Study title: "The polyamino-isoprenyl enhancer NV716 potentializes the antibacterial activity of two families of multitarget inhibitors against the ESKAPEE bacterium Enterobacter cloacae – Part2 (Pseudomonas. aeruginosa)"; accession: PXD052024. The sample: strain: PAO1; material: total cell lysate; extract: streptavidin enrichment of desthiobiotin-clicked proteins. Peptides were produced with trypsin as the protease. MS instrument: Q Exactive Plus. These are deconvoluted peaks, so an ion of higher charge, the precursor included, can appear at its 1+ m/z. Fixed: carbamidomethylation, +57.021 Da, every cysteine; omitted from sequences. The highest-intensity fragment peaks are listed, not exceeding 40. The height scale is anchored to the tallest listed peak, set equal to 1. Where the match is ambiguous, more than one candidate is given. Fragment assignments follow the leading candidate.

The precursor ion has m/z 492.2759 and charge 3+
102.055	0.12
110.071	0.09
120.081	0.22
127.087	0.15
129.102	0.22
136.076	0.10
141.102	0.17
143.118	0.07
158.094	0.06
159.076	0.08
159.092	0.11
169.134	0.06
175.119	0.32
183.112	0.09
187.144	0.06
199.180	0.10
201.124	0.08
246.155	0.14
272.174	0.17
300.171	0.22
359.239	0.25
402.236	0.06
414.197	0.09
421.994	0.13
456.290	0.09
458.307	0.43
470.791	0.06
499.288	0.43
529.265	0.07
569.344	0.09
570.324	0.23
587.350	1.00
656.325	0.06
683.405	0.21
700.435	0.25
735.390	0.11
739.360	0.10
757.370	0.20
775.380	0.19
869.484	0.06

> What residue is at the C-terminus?
It is arginine (R).

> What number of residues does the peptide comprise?
13 residues in total.

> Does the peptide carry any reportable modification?
No reportable modification.

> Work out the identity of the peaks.
175.119 y(1) +R, 246.155 y(2) +A, 359.239 y(3) +L, 458.307 y(4) +V, 587.350 y(5) +E, 700.435 y(6) +I, 775.380 b(7), 158.094 y(1)-NH3, 569.344 y(5)-H2O, 570.324 y(5)-NH3, 683.405 y(6)-NH3, 656.325 b(6)-H2O, 757.370 b(7)-H2O, 102.055 imm. E

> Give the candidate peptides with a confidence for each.
1. SKEVETTIEVLAR (0.98)

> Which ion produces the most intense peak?
m/z: 587.350 | Ion: y(5) | Description: the last 5 residues (EVLAR), charge 1+